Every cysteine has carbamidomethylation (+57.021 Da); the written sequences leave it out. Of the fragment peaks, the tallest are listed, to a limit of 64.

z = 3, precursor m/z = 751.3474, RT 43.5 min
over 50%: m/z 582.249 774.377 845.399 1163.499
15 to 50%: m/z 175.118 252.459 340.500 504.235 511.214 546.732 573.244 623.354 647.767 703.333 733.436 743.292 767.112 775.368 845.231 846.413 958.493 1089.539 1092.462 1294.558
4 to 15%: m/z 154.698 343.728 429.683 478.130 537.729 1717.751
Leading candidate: ADRDESSPYAAMLAAQDVADR (very likely)
Modified residues: none; Share of listed intensity explained: 71%; Bond coverage: 9 of 20; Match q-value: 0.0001; Source protein: Small ribosomal subunit protein uS11 (rps-14, P48150)
Assignments: 175.118 y1; 429.683 b8 2+; 511.214 b9 2+; 537.729 b10-H2O 2+; 546.732 b10 2+; 573.244 b11-H2O 2+; 582.249 b11 2+; 647.767 b12 2+; 703.333 y6; 743.292 b7-H2O; 774.377 y7; 845.399 y8; 958.493 y9; 1089.539 y10; 1092.462 b10; 1163.499 b11; 1294.558 b12

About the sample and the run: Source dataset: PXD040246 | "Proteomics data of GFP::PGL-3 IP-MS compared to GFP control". The material is from Caenorhabditis elegans. Recorded for this sample: material: embryos; treatment: heat stress (26 °C); extract: GFP-Trap immunoprecipitation. Proteolysis: trypsin. Mass spectrometer: Orbitrap Exploris 480. Fragmentation method: HCD.